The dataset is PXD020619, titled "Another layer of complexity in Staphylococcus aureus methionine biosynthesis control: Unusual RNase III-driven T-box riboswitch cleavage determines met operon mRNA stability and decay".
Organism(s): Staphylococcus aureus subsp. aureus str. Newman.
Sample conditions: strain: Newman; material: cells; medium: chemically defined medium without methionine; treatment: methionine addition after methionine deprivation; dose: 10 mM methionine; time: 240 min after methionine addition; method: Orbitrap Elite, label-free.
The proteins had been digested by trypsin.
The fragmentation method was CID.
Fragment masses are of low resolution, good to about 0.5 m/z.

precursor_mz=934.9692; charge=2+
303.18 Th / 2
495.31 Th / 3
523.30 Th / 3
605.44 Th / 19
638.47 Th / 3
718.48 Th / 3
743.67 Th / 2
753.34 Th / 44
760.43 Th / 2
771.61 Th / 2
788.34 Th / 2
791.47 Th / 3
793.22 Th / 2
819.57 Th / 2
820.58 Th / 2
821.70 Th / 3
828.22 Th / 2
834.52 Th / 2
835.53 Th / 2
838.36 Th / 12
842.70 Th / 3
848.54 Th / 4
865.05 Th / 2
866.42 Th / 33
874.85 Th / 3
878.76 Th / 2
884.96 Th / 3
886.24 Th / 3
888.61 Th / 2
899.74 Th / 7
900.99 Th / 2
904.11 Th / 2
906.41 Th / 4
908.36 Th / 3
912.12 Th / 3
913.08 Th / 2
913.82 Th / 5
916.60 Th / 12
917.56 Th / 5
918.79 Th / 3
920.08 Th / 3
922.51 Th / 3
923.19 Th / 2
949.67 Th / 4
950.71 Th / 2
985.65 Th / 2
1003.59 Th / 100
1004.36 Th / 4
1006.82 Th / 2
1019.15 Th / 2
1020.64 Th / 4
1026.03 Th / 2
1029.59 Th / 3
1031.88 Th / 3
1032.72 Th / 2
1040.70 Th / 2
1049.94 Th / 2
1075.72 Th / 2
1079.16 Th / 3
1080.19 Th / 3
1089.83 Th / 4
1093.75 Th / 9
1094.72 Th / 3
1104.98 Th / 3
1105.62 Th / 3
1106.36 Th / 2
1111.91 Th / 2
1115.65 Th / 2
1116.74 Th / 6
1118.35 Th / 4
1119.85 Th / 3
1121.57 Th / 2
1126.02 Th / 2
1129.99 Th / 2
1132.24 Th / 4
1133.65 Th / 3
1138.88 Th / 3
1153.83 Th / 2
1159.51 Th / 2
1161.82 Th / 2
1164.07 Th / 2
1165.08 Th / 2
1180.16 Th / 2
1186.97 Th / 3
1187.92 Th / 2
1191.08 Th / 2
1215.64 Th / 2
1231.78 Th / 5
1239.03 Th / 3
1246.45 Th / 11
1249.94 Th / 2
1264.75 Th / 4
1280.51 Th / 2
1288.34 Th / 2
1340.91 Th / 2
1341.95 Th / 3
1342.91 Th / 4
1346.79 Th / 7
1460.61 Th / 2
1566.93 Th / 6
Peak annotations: y5+ = 605.44; y6+ +L = 718.48; y7+ +T = 819.57; y9+ +PS = 1003.59; y10+ +I = 1116.74; y11+ +D = 1231.78; y12+ +D = 1346.79; y14+ +GY = 1566.93; b4+ = 523.30; b5+ +D = 638.47; b6+ +D = 753.34; b7+ +I = 866.42; b11+ = 1264.75; y8-H2O+ = 888.61; y9-H2O+ = 985.65; b7-H2O+ = 848.54; b10-H2O+ = 1133.65; b11-H2O+ = 1246.45; a4+ = 495.31; a7+ = 838.36
Best candidate: (+26.02)-IYGYDDIPSTLPVFDK (confidence 0.90)
PTMs: an acetaldehyde adduct on the N-terminus
Precursor mass error: -0.3 ppm
Explained intensity: 55%
Precursor neutral mass: 1867.924 Da